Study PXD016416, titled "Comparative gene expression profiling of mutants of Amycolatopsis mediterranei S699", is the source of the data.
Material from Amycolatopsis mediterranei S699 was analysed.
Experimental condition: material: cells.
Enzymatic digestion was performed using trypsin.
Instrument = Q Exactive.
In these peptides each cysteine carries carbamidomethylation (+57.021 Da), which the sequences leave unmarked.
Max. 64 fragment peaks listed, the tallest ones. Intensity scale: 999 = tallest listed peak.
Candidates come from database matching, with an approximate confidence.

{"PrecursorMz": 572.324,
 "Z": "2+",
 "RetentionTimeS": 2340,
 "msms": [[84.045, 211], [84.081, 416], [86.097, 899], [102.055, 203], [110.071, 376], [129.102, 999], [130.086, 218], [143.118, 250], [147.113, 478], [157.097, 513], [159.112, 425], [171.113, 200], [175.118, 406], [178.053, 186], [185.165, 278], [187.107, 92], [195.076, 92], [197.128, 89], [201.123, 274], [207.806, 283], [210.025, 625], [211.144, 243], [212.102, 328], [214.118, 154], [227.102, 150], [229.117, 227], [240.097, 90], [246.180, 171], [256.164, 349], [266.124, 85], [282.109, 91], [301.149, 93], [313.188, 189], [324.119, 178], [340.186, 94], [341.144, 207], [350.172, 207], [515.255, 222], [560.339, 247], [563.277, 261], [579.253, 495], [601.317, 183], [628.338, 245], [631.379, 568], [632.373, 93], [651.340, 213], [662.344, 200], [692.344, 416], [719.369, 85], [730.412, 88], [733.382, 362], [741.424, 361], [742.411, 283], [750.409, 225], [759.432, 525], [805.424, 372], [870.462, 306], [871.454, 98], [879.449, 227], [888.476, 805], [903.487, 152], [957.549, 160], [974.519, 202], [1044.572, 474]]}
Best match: VGVEQANSLVK
Match probability: 99%
Not ruled out: nothing close
Chemical formula: C49H86N14O17
Backbone bonds with an ion: 8 of 10
Protein match: Sugar ABC transporter periplasmic protein (RAM_22435, A0A9R0NYK4)
Precursor neutral mass: 1142.633 Da
Ions assigned: 84.045 imm(E-H2O), 84.081 imm(K-NH3), 86.097 imm(L/I), 102.055 imm(E), 129.102 a2, 130.086 y1-NH3, 147.113 y1, 157.097 b2, 246.180 y2, 256.164 b3, 560.339 y5, 631.379 y6, 741.424 y7-H2O, 742.411 y7-NH3, 759.432 y7, 870.462 y8-H2O, 871.454 y8-NH3, 888.476 y8, 1044.572 y10